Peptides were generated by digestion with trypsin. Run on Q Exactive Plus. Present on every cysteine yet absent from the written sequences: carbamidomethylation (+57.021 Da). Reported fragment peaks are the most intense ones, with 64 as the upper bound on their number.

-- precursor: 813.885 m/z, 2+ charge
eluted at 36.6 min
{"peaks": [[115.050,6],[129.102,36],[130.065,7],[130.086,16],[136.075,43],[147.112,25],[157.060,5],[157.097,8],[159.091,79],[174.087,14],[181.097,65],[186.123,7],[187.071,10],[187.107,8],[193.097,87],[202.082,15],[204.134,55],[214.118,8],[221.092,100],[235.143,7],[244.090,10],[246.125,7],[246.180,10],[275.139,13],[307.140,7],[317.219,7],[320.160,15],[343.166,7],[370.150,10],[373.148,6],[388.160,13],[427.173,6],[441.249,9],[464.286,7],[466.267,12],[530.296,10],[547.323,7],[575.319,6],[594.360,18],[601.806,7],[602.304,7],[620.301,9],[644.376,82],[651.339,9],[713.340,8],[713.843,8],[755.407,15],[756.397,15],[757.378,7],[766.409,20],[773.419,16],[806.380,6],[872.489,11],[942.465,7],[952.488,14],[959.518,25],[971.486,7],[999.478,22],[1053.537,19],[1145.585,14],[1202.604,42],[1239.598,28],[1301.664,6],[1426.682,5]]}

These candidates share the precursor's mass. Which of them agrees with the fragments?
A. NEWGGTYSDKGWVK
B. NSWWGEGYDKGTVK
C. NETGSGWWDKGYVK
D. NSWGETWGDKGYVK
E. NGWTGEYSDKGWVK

(D)

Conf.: near certain
Ion assignments: {"imm. W": 159.091, "imm. Y": 136.075, "y1-H2O": 129.102, "y11": 1239.598, "y1": 147.112, "y7": 766.409, "y9": 1053.537, "y5": 594.360, "y1-NH3": 130.086, "b2": 202.082, "internal GYV": 320.160, "y8": 952.488, "a2": 174.087, "b3": 388.160, "y4": 466.267, "b3-H2O": 370.150, "y2": 246.180, "y11^2": 620.301, "y12^2+i": 713.843, "y12^2": 713.340, "b4-H2O": 427.173, "internal WGE": 373.148}